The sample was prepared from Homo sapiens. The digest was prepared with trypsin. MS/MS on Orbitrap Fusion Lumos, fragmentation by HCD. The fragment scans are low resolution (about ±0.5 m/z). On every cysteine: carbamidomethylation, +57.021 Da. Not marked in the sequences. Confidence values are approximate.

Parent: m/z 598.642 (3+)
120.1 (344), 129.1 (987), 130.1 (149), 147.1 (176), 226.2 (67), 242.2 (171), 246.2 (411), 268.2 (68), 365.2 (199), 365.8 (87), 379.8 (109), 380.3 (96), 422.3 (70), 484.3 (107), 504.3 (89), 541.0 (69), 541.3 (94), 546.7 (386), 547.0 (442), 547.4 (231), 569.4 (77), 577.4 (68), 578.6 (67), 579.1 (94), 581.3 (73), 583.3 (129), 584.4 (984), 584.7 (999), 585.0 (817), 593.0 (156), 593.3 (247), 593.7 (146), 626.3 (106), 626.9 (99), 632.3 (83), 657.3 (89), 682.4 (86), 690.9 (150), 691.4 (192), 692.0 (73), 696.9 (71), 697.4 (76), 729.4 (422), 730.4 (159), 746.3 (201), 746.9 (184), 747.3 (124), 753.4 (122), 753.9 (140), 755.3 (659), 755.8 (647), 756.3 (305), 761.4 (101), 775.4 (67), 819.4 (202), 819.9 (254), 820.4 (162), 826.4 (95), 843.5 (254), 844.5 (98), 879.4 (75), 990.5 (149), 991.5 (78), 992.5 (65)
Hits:
- (carb)-LKEENFFNPKEEVK | medium
- LK(carb)EENFFNPKEEVK | very low
Source protein: Insulin-like growth factor 2 mRNA-binding protein 2 (IGF2BP2, Q9Y6M1)
Protein's organism: Homo sapiens
Precursor neutral mass: 1792.904 Da
Fragment assignments for the first candidate: 147.1 [y1]; 246.2 [y2]; 504.3 [y4]; 632.3 [y5]; 729.4 [y6]; 365.2 [y6 2+]; 843.5 [y7]; 422.3 [y7 2+]; 990.5 [y8]; 569.4 [y9 2+]; 380.3 [y9 3+]; 626.3 [y10 2+]; 690.9 [y11 2+]; 755.3 [y12 2+]; 819.9 [y13 2+]; 547.0 [y13 3+]; 657.3 [b5]; 268.2 [b2-NH3]; 129.1 [a1 or y1-H2O]; 593.0 [parent-H2O 3+]; 120.1 [F immonium]; 730.4 [y6 isotope]; 844.5 [y7 isotope]; 991.5 [y8 isotope]